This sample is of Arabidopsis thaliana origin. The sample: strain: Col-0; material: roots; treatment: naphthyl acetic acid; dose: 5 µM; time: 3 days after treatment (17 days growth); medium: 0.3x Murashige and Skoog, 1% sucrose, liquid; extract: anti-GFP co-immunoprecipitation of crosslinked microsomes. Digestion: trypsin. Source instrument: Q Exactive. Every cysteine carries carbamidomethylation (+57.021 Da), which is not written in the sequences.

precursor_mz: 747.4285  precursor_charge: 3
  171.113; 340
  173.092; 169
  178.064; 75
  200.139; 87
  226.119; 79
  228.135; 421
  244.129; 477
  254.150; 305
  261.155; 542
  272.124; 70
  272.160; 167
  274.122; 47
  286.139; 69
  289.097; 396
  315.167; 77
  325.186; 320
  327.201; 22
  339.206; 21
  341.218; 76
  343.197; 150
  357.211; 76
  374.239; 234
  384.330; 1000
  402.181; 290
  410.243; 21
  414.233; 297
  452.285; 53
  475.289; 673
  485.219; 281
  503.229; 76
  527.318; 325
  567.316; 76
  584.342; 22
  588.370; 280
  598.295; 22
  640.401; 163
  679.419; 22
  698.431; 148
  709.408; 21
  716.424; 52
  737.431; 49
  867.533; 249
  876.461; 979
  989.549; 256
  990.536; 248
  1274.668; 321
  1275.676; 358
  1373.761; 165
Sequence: AVTAALLNLVGDLICQLTINK
Estimated confidence: 0.99
Not ruled out: -
Chemical formula: C99H174N26O30S | Precursor mass error: +1.2 ppm | Matched intensity: 78% | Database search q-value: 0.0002 | Measured neutral mass: 2239.264 Da
Fragment assignments: 876.461 [y7], 475.289 [y4], 261.155 [y2], 244.129 [y2-NH3], 228.135 [internal LN], 289.097 [internal CQ], 1275.676 [y11 13C], 171.113 [b2], 527.318 [b6], 1274.668 [y11], 325.186 [b4-H2O], 254.150 [b3-H2O], 414.233 [b5], 402.181 [internal ICQ], 588.370 [y5], 989.549 [y8], 867.533 [b9], 374.239 [y3], 173.092 [internal TA], 272.160 [b3], 640.401 [b7], 343.197 [b4], 200.139 [internal LN-CO], 357.211 [y3-NH3], 341.218 [internal LLN], 503.229 [internal CQLT], 272.124 [internal VGD], 286.139 [internal GDL], 716.424 [y6], 274.122 [internal IC], 327.201 [internal NLV]